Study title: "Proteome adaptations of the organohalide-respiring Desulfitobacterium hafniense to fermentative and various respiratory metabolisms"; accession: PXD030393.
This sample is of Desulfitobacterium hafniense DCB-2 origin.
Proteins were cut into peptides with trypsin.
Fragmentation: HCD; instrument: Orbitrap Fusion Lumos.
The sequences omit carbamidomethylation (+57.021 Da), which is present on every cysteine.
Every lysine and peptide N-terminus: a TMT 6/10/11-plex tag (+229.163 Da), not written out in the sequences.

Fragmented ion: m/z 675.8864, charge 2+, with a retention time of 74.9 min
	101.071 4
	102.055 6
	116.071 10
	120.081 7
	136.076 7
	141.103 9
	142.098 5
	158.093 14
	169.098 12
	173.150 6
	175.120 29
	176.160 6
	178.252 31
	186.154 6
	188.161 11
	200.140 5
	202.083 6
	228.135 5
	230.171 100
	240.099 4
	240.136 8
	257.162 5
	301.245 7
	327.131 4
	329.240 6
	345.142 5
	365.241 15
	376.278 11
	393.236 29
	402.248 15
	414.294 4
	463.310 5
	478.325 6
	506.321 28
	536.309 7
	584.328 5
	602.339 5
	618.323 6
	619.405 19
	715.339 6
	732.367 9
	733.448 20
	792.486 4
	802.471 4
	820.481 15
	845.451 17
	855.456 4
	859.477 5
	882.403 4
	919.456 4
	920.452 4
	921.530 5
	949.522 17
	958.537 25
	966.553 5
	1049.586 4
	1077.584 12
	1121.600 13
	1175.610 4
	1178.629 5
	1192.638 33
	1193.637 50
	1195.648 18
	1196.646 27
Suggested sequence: YLLNSEQVR (firm, 99%)
Intensity explained: 55%
Bond coverage: 8 of 8
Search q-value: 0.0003
Taxon: Desulfitobacterium hafniense
Observed mass: 1349.758 Da
Cleavage: one end was not made by the enzyme
Residues whose order the peaks leave open: none
Assigned peaks:
imm Q	101.071
imm E	102.055
imm Y	136.076
y1-NH3	158.093
y1	175.120
tag ion	230.171
y2-NH3	257.162
SEQ-H2O internal	327.131
SEQ internal	345.142
a1	365.241
b1	393.236
y3	402.248
a2	478.325
b2	506.321
y5	618.323
b3	619.405
y6-NH3	715.339
y6	732.367
b4	733.448
a5	792.486
b5-H2O	802.471
b5	820.481
y7	845.451
a6	921.530
b6	949.522
y8	958.537
a7	1049.586
b7	1077.584